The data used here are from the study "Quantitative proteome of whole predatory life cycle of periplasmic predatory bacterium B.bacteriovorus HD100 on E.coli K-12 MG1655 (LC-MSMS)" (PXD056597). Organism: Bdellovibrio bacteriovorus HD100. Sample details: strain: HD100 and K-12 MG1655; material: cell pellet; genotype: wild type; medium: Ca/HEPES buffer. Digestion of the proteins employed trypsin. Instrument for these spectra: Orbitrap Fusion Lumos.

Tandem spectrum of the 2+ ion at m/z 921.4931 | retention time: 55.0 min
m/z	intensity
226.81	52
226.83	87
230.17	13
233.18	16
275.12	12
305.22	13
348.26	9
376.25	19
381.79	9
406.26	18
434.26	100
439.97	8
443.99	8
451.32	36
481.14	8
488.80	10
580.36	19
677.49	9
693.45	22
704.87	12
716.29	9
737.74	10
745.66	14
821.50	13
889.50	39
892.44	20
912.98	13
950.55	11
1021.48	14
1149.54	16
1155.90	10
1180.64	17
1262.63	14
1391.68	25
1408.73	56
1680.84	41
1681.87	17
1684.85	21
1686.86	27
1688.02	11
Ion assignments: 305.22 -> whole tag; 406.26 -> a1; 434.26 -> b1; 451.32 -> y1; 580.36 -> y2; 693.45 -> y3; 704.87 -> y9++; 716.29 -> int(PMTEEQ); 821.50 -> y4; 892.44 -> b5; 912.98 -> precursor-NH3++; 950.55 -> y5; 1021.48 -> b6; 1149.54 -> b7; 1180.64 -> y7; 1262.63 -> b8; 1391.68 -> b9; 1408.73 -> y9
Match: [TMTpro]-EPMTEEQLEK[TMTpro]
Match confidence: near certain, 99%
Modified residues: a TMTpro tag on the N-terminus and a TMTpro tag on K10 | Molecular formula: C67[13C]14H134N14[15N]4O27S | Share of listed intensity explained: 49% | Protein: Uncharacterized protein (Bd0609, Q6MQ72) | Order not shown by the fragments: P2-M3, T4-E5